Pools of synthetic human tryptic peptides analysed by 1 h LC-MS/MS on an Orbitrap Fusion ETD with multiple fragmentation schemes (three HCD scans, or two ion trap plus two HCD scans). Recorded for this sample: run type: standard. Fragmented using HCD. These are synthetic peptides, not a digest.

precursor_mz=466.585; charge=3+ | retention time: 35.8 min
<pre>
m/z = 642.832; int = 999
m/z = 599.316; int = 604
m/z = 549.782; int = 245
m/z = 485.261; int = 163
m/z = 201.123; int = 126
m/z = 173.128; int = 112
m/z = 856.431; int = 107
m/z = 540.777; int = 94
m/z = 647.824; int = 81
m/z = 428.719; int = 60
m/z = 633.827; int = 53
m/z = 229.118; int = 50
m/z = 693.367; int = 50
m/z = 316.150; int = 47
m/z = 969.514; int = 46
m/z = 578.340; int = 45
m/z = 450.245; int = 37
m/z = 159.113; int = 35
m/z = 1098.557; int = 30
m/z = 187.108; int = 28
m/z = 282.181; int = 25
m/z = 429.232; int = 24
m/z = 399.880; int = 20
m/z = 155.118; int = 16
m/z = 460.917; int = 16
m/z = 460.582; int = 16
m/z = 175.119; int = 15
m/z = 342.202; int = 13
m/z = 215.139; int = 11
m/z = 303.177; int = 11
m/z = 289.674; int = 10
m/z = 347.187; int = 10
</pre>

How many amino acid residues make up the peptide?
It has 11 residues.

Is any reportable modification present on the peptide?
No, none.

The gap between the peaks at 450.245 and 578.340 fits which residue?
A residue mass of 128.095, that of lysine (K), matches the observed gap of 128.095.

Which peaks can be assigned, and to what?
internal SV-CO 159.11, a_2+ 173.13, y_1+ 175.12, internal SV 187.11, b_2+ 201.12, internal VE 229.12, b_3-H2O+ 282.18, y_4++ 289.67, y_2+ 303.18, internal SVE 316.15, internal VEI 342.20, y_5++ 347.19, y_9+++ 399.88, y_6++ 428.72, b_4+ 429.23, y_3+ 450.25, p-H2O+++ 460.58, p-H2O+++ isotope 460.92, y_7++ 485.26, y_8-H2O++ 540.78, y_8++ 549.78, y_4+ 578.34, y_9++ 599.32, y_10-H2O++ 633.83, y_10++ 642.83, y_5+ 693.37, y_6+ 856.43, y_7+ 969.51, y_8+ 1098.56

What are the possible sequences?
{"LSVEIYDKFQR": "99%"}